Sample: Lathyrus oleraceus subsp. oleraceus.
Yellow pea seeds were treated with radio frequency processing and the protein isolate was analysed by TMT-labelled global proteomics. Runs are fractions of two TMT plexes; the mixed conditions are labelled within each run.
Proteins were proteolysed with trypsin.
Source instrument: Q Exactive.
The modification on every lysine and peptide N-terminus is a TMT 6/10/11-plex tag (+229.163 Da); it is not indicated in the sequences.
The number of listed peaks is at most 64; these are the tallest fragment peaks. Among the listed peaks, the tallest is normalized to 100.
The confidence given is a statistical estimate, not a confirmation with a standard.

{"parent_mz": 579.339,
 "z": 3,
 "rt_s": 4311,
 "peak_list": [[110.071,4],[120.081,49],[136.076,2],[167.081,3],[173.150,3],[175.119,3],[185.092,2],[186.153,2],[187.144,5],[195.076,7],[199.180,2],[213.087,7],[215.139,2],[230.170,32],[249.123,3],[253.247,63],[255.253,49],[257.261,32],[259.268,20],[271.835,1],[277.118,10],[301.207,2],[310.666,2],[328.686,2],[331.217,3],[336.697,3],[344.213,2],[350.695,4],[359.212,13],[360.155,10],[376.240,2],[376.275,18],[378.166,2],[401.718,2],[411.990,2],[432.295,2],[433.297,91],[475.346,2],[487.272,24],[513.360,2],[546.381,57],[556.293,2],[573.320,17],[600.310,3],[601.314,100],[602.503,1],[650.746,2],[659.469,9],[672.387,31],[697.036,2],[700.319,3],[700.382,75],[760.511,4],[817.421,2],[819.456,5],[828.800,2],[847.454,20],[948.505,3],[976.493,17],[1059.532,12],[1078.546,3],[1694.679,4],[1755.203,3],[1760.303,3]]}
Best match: EQNVFETLIGK (99%)
Chemical formula: C73[13C]8H132N16[15N]2O23
Calculated monoisotopic mass: 1734.9922 Da
Backbone bonds with an ion: 10 of 10
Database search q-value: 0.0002
Protein's organism: Pisum sativum
Measured neutral mass: 1734.995 Da
Order not fixed by the main ion series: none
Fragment assignments: y1 = 376.275, y2 = 433.297, y3 = 546.381, y4 = 659.469, y5 = 760.511, b1 = 359.212, b2 = 487.272, b3 = 601.314, b4 = 700.382, b5 = 847.454, b6 = 976.493, b7-H2O = 1059.532, a1 = 331.217, a3 = 573.320, a4 = 672.387, a5 = 819.456, a6 = 948.505, internal TL-CO = 187.144, internal TL = 215.139, internal FE-CO = 249.123, internal FE = 277.118, internal FET-H2O = 360.155, internal FET = 378.166, immonium F = 120.081, cleaved tag = 230.170